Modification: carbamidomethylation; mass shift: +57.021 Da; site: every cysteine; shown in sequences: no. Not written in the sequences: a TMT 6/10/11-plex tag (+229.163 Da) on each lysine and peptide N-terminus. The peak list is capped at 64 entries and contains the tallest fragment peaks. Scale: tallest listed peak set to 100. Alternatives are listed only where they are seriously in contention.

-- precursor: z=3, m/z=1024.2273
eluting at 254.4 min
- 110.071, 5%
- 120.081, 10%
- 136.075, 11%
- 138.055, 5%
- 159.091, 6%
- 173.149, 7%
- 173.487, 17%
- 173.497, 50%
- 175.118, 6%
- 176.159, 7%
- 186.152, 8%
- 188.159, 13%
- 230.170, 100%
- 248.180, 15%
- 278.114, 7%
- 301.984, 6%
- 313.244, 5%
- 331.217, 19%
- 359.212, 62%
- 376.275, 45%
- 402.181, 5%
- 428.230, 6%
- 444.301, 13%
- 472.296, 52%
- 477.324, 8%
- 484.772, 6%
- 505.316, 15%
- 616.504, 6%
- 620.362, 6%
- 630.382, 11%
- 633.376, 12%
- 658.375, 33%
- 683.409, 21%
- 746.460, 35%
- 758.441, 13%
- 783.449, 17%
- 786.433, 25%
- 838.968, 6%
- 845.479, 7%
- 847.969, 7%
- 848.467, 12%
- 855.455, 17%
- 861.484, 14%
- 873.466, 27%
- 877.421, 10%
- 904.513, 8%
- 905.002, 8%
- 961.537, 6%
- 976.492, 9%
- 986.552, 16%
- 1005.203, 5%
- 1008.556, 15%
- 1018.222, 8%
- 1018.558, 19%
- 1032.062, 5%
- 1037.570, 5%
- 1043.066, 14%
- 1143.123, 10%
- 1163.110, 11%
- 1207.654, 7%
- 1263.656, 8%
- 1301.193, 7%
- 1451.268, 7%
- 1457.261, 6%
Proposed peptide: ELWQSIYNLEAEKFDLQEK
Chance of being right: 99%
Formula: C133[13C]12H223N28[15N]3O41
Monoisotopic mass: 3069.6631 Da
Precursor mass error: -1.0 ppm
Explained intensity: 75%
Bond coverage: 17 of 18
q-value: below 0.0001
Precursor neutral mass: 3069.660 Da
Order not fixed by the main ion series: A11-E12
Identified fragments: 120.081 imm. F | 136.075 imm. Y | 159.091 imm. W | 230.170 cleaved tag | 278.114 internal YN | 331.217 a1 | 359.212 b1 | 376.275 y1 | 428.230 internal LWQ | 444.301 a2 | 472.296 b2 | 505.316 y2 | 620.362 internal KFD | 630.382 a3 | 633.376 y3 | 658.375 b3 | 683.409 y7++ | 746.460 y4 | 758.441 a4 | 783.449 y9++ | 786.433 b4 | 838.968 y10-H2O++ | 847.969 y10++ | 848.467 y10++ iso1 | 855.455 b5-H2O | 861.484 y5 | 873.466 b5 | 904.513 y11++ | 961.537 y12++ | 986.552 b6 | 1008.556 y6 | 1018.222 p-H2O+++ | 1018.558 p-NH3+++ | 1032.062 b13++ | 1043.066 y13++ | 1143.123 y15++ | 1163.110 b15++ | 1263.656 b8

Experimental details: The analysed material came from Sus scrofa domesticus. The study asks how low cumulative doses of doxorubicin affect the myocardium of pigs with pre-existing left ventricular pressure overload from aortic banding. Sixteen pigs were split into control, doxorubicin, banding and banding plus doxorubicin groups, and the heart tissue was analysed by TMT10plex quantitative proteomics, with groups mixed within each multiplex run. Sample details: strain: Large White; material: myocardial tissue. Proteolytic enzyme: trypsin. These are HCD spectra acquired on Orbitrap Fusion.